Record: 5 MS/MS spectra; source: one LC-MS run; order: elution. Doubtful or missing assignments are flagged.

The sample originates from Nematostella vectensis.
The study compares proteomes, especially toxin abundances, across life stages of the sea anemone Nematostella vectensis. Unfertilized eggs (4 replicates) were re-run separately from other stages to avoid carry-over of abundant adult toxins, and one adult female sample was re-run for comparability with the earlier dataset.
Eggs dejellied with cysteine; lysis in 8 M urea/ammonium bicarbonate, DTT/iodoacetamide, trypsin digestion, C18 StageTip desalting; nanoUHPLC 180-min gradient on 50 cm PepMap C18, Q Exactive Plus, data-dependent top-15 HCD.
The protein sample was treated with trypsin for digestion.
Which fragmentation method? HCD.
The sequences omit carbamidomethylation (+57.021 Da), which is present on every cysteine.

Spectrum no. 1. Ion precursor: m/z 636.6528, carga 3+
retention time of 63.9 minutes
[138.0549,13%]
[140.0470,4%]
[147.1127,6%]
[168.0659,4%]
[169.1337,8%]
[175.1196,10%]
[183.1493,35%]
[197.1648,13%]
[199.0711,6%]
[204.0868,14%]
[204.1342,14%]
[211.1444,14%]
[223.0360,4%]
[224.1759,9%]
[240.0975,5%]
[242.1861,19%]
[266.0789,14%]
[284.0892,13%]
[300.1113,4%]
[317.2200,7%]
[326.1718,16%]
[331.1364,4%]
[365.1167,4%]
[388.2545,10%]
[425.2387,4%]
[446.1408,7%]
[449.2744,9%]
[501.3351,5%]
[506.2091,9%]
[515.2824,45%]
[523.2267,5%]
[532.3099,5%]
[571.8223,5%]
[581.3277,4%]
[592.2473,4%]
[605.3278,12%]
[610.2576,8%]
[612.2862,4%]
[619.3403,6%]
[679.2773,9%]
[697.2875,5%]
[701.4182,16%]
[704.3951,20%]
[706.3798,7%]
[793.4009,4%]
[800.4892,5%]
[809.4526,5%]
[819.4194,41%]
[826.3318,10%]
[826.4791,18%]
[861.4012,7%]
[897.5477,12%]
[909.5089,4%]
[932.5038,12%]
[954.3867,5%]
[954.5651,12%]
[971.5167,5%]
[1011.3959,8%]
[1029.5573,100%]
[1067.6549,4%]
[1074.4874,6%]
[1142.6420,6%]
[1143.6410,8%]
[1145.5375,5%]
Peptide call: HVN(+0.98)GNSSEQGPVEAIAIGK
Certainty: 0.80
Other possibilities: HVNGN(+0.98)SSEQGPVEAIAIGK, 0.15
Same sequence; the site is what is uncertain.
Observed mass: 1906.937 Da
Fragment matches, assuming the first:
[138.0549,13%] "?"
[140.0470,4%] "?"
[147.1127,6%] "y1"
[168.0659,4%] "?"
[169.1337,8%] "?"
[175.1196,10%] "?"
[183.1493,35%] "?"
[197.1648,13%] "?"
[199.0711,6%] "?"
[204.0868,14%] "?"
[204.1342,14%] "y2"
[211.1444,14%] "?"
[223.0360,4%] "?"
[224.1759,9%] "?"
[240.0975,5%] "?"
[242.1861,19%] "?"
[266.0789,14%] "?"
[284.0892,13%] "?"
[300.1113,4%] "?"
[317.2200,7%] "y3"
[326.1718,16%] "int(PVE)"
[331.1364,4%] "?"
[365.1167,4%] "?"
[388.2545,10%] "y4"
[425.2387,4%] "?"
[446.1408,7%] "?"
[449.2744,9%] "y9²⁺"
[501.3351,5%] "y5"
[506.2091,9%] "b10²⁺"
[515.2824,45%] "?"
[523.2267,5%] "b5"
[532.3099,5%] "?"
[571.8223,5%] "?"
[581.3277,4%] "int(PVEAIA)"
[592.2473,4%] "b6-H2O"
[605.3278,12%] "?"
[610.2576,8%] "b6"
[612.2862,4%] "?"
[619.3403,6%] "?"
[679.2773,9%] "b7-H2O"
[697.2875,5%] "b7"
[701.4182,16%] "y7"
[704.3951,20%] "?"
[706.3798,7%] "?"
[793.4009,4%] "?"
[800.4892,5%] "y8"
[809.4526,5%] "?"
[819.4194,41%] "?"
[826.3318,10%] "b8"
[826.4791,18%] "?"
[861.4012,7%] "?"
[897.5477,12%] "y9"
[909.5089,4%] "?"
[932.5038,12%] "?"
[954.3867,5%] "b9"
[954.5651,12%] "y10"
[971.5167,5%] "?"
[1011.3959,8%] "?"
[1029.5573,100%] "?"
[1067.6549,4%] "?"
[1074.4874,6%] "?"
[1142.6420,6%] "?"
[1143.6410,8%] "?"
[1145.5375,5%] "?"

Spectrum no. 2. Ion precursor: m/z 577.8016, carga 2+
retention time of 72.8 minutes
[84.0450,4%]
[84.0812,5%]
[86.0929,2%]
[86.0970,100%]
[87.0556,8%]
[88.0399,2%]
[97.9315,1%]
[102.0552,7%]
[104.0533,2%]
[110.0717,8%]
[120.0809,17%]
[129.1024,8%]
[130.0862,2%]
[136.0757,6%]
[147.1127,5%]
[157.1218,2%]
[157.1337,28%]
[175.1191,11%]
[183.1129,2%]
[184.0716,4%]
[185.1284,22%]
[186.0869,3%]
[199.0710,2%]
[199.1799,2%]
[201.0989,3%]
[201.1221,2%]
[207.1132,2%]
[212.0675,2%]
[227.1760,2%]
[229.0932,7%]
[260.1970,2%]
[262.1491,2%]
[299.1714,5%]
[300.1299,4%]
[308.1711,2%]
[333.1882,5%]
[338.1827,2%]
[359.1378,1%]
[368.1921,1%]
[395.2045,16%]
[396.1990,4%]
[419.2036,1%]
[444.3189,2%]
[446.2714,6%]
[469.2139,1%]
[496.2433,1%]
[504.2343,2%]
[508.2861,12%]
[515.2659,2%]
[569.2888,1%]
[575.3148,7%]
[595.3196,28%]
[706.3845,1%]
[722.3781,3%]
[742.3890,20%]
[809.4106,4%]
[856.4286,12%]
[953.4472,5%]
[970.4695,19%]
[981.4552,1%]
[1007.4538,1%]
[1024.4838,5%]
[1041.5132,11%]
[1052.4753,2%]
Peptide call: IANNFSLGYR
Certainty: 0.99
Matched intensity: 75%
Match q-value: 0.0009
Observed mass: 1153.589 Da
Fragment matches:
[84.0450,4%] "?"
[84.0812,5%] "?"
[86.0929,2%] "?"
[86.0970,100%] "Imm-L/I"
[87.0556,8%] "Imm-N"
[88.0399,2%] "?"
[97.9315,1%] "?"
[102.0552,7%] "?"
[104.0533,2%] "?"
[110.0717,8%] "?"
[120.0809,17%] "Imm-F"
[129.1024,8%] "?"
[130.0862,2%] "?"
[136.0757,6%] "Imm-Y"
[147.1127,5%] "?"
[157.1218,2%] "?"
[157.1337,28%] "a2"
[175.1191,11%] "y1"
[183.1129,2%] "int(SL-H2O)"
[184.0716,4%] "?"
[185.1284,22%] "b2"
[186.0869,3%] "int(AN)"
[199.0710,2%] "?"
[199.1799,2%] "?"
[201.0989,3%] "int(NN-CO)"
[201.1221,2%] "int(SL)"
[207.1132,2%] "?"
[212.0675,2%] "?"
[227.1760,2%] "?"
[229.0932,7%] "int(NN)"
[260.1970,2%] "?"
[262.1491,2%] "?"
[299.1714,5%] "b3"
[300.1299,4%] "int(ANN)"
[308.1711,2%] "?"
[333.1882,5%] "?"
[338.1827,2%] "y2"
[359.1378,1%] "?"
[368.1921,1%] "?"
[395.2045,16%] "y3"
[396.1990,4%] "?"
[419.2036,1%] "?"
[444.3189,2%] "?"
[446.2714,6%] "?"
[469.2139,1%] "?"
[496.2433,1%] "?"
[504.2343,2%] "?"
[508.2861,12%] "y4"
[515.2659,2%] "?"
[569.2888,1%] "parent-NH3²⁺"
[575.3148,7%] "?"
[595.3196,28%] "y5"
[706.3845,1%] "?"
[722.3781,3%] "?"
[742.3890,20%] "y6"
[809.4106,4%] "?"
[856.4286,12%] "y7"
[953.4472,5%] "y8-NH3"
[970.4695,19%] "y8"
[981.4552,1%] "?"
[1007.4538,1%] "?"
[1024.4838,5%] "y9-NH3"
[1041.5132,11%] "y9"
[1052.4753,2%] "?"

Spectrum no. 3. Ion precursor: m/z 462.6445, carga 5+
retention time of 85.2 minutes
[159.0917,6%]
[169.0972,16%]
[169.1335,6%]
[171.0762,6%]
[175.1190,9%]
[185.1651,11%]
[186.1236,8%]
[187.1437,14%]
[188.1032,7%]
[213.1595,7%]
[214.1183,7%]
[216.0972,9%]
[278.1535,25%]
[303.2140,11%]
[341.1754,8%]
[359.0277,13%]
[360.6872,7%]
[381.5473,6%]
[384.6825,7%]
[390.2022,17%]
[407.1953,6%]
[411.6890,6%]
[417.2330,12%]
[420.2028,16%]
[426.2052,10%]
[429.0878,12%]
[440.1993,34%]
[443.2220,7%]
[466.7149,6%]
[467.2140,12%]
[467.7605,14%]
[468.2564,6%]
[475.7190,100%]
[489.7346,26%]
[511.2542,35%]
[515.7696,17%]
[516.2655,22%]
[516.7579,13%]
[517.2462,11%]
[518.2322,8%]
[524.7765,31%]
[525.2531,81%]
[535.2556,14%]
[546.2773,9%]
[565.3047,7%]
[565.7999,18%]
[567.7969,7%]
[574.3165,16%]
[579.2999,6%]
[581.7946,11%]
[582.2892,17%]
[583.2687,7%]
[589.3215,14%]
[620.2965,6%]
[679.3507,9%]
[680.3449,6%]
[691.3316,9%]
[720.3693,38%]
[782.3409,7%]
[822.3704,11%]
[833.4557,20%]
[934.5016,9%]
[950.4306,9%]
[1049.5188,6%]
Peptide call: APTFHHMQVLVNRVKQEM(+15.99)K
Certainty: 0.75
Observed mass: 2308.186 Da
Fragment matches:
[159.0917,6%] "?"
[169.0972,16%] "b2"
[169.1335,6%] "?"
[171.0762,6%] "?"
[175.1190,9%] "?"
[185.1651,11%] "int(VL-CO)"
[186.1236,8%] "int(VN-CO)"
[187.1437,14%] "?"
[188.1032,7%] "?"
[213.1595,7%] "int(VL)"
[214.1183,7%] "int(VN)"
[216.0972,9%] "?"
[278.1535,25%] "?"
[303.2140,11%] "?"
[341.1754,8%] "?"
[359.0277,13%] "?"
[360.6872,7%] "?"
[381.5473,6%] "?"
[384.6825,7%] "?"
[390.2022,17%] "?"
[407.1953,6%] "?"
[411.6890,6%] "b7²⁺"
[417.2330,12%] "?"
[420.2028,16%] "?"
[426.2052,10%] "?"
[429.0878,12%] "?"
[440.1993,34%] "?"
[443.2220,7%] "?"
[466.7149,6%] "b8-H2O²⁺"
[467.2140,12%] "?"
[467.7605,14%] "y7²⁺"
[468.2564,6%] "?"
[475.7190,100%] "b8²⁺"
[489.7346,26%] "?"
[511.2542,35%] "?"
[515.7696,17%] "?"
[516.2655,22%] "y8-NH3²⁺"
[516.7579,13%] "?"
[517.2462,11%] "?"
[518.2322,8%] "?"
[524.7765,31%] "?"
[525.2531,81%] "b9²⁺"
[535.2556,14%] "?"
[546.2773,9%] "?"
[565.3047,7%] "?"
[565.7999,18%] "y9-NH3²⁺"
[567.7969,7%] "?"
[574.3165,16%] "y9²⁺"
[579.2999,6%] "?"
[581.7946,11%] "b10²⁺"
[582.2892,17%] "?"
[583.2687,7%] "?"
[589.3215,14%] "?"
[620.2965,6%] "int(PTFHH)"
[679.3507,9%] "y5"
[680.3449,6%] "?"
[691.3316,9%] "b6"
[720.3693,38%] "?"
[782.3409,7%] "?"
[822.3704,11%] "b7"
[833.4557,20%] "?"
[934.5016,9%] "?"
[950.4306,9%] "b8"
[1049.5188,6%] "?"

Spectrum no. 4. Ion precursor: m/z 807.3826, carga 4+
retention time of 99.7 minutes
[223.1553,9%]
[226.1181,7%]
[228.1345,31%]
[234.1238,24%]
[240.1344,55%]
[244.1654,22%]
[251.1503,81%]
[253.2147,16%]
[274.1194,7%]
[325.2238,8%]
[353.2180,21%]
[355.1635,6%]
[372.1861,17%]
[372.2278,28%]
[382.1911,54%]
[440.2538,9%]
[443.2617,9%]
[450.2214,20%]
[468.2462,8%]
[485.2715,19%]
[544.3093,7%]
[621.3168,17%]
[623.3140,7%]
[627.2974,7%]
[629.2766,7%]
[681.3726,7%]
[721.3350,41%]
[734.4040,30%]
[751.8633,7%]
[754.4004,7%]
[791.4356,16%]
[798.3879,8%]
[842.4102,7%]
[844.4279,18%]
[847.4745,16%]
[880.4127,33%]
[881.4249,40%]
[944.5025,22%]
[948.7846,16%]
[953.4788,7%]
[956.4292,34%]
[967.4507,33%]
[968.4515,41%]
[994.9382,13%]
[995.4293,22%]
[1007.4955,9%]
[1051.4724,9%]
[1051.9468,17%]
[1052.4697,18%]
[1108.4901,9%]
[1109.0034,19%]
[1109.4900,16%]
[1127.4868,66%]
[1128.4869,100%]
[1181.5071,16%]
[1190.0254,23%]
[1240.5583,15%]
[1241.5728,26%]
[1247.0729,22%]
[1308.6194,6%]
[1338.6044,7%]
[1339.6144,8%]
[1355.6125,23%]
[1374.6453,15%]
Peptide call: IHMPAALIYN(+0.98)LCDDKYNWYYHTAPQK
Certainty: 0.65
Other possibilities: IHMPAALIYNLCDDKYN(+0.98)WYYHTAPQK, 0.20; IHMPAALIYNLCDDKYNWYYHTAPQK selected as M+1, 0.05
Observed mass: 3225.501 Da
Fragment matches, assuming the first:
[223.1553,9%] "a2"
[226.1181,7%] "?"
[228.1345,31%] "?"
[234.1238,24%] "?"
[240.1344,55%] "int(PAA)"
[244.1654,22%] "?"
[251.1503,81%] "b2"
[253.2147,16%] "?"
[274.1194,7%] "?"
[325.2238,8%] "?"
[353.2180,21%] "int(PAAL)"
[355.1635,6%] "?"
[372.1861,17%] "?"
[372.2278,28%] "y3"
[382.1911,54%] "b3"
[440.2538,9%] "?"
[443.2617,9%] "y4"
[450.2214,20%] "?"
[468.2462,8%] "?"
[485.2715,19%] "?"
[544.3093,7%] "y5"
[621.3168,17%] "b6"
[623.3140,7%] "?"
[627.2974,7%] "?"
[629.2766,7%] "?"
[681.3726,7%] "y6"
[721.3350,41%] "?"
[734.4040,30%] "b7"
[751.8633,7%] "?"
[754.4004,7%] "?"
[791.4356,16%] "?"
[798.3879,8%] "?"
[842.4102,7%] "?"
[844.4279,18%] "y7"
[847.4745,16%] "b8"
[880.4127,33%] "?"
[881.4249,40%] "?"
[944.5025,22%] "?"
[948.7846,16%] "?"
[953.4788,7%] "?"
[956.4292,34%] "?"
[967.4507,33%] "?"
[968.4515,41%] "?"
[994.9382,13%] "y15²⁺"
[995.4293,22%] "?"
[1007.4955,9%] "y8"
[1051.4724,9%] "y16²⁺"
[1051.9468,17%] "?"
[1052.4697,18%] "?"
[1108.4901,9%] "?"
[1109.0034,19%] "y17²⁺"
[1109.4900,16%] "?"
[1127.4868,66%] "?"
[1128.4869,100%] "?"
[1181.5071,16%] "y18-H2O²⁺"
[1190.0254,23%] "?"
[1240.5583,15%] "?"
[1241.5728,26%] "?"
[1247.0729,22%] "y19²⁺"
[1308.6194,6%] "?"
[1338.6044,7%] "?"
[1339.6144,8%] "?"
[1355.6125,23%] "?"
[1374.6453,15%] "y22²⁺"

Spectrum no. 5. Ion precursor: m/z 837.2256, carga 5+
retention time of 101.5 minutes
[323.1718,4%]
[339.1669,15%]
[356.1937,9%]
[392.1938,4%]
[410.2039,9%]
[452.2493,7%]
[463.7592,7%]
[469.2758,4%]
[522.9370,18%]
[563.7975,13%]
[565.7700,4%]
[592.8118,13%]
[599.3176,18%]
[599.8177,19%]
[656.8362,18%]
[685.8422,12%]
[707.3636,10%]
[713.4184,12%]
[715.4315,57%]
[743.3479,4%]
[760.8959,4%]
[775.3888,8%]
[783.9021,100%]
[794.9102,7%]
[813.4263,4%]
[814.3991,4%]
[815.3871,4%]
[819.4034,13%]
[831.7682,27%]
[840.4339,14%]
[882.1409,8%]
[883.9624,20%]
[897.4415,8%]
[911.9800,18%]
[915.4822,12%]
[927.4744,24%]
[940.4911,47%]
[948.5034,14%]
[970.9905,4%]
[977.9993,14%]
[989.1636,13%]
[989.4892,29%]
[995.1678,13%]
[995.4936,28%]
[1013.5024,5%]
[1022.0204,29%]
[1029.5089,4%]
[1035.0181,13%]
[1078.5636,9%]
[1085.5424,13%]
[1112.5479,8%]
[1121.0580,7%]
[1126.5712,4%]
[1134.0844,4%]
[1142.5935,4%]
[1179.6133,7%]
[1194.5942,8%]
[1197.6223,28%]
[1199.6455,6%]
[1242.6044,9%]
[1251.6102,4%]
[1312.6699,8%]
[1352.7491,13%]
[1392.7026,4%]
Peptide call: HKLFTALDEAAPPQCIFATNTSSIPVADISSVTNRHDR selected as M+2
Certainty: 0.70
Other possibilities: HKLFTALDEAAPPQ(+0.98)CIFATNTSSIPVADISSVTNRHDR selected as M+1, 0.15
The extra dalton could be deamidation or an isotope peak.
Observed mass: 4181.092 Da (M+2 peak)
Fragment matches, assuming the first:
[323.1718,4%] "int(PPQ)"
[339.1669,15%] "?"
[356.1937,9%] "?"
[392.1938,4%] "?"
[410.2039,9%] "?"
[452.2493,7%] "?"
[463.7592,7%] "b8²⁺"
[469.2758,4%] "?"
[522.9370,18%] "y14³⁺"
[563.7975,13%] "b10²⁺"
[565.7700,4%] "?"
[592.8118,13%] "y10²⁺"
[599.3176,18%] "b11²⁺"
[599.8177,19%] "b11²⁺ M+1"
[656.8362,18%] "?"
[685.8422,12%] "y12²⁺"
[707.3636,10%] "?"
[713.4184,12%] "?"
[715.4315,57%] "?"
[743.3479,4%] "?"
[760.8959,4%] "?"
[775.3888,8%] "y14-NH3²⁺"
[783.9021,100%] "y14²⁺"
[794.9102,7%] "?"
[813.4263,4%] "?"
[814.3991,4%] "?"
[815.3871,4%] "?"
[819.4034,13%] "?"
[831.7682,27%] "?"
[840.4339,14%] "y15²⁺"
[882.1409,8%] "?"
[883.9624,20%] "y16²⁺"
[897.4415,8%] "?"
[911.9800,18%] "?"
[915.4822,12%] "?"
[927.4744,24%] "y17²⁺"
[940.4911,47%] "?"
[948.5034,14%] "?"
[970.9905,4%] "?"
[977.9993,14%] "y18²⁺"
[989.1636,13%] "?"
[989.4892,29%] "?"
[995.1678,13%] "y27³⁺"
[995.4936,28%] "y27³⁺ M+1"
[1013.5024,5%] "?"
[1022.0204,29%] "?"
[1029.5089,4%] "?"
[1035.0181,13%] "y19²⁺"
[1078.5636,9%] "?"
[1085.5424,13%] "y20²⁺"
[1112.5479,8%] "y21-NH3²⁺"
[1121.0580,7%] "y21²⁺"
[1126.5712,4%] "b10"
[1134.0844,4%] "?"
[1142.5935,4%] "?"
[1179.6133,7%] "b11-H2O"
[1194.5942,8%] "y22²⁺"
[1197.6223,28%] "b11"
[1199.6455,6%] "?"
[1242.6044,9%] "b23-NH3²⁺"
[1251.6102,4%] "?"
[1312.6699,8%] "?"
[1352.7491,13%] "?"
[1392.7026,4%] "?"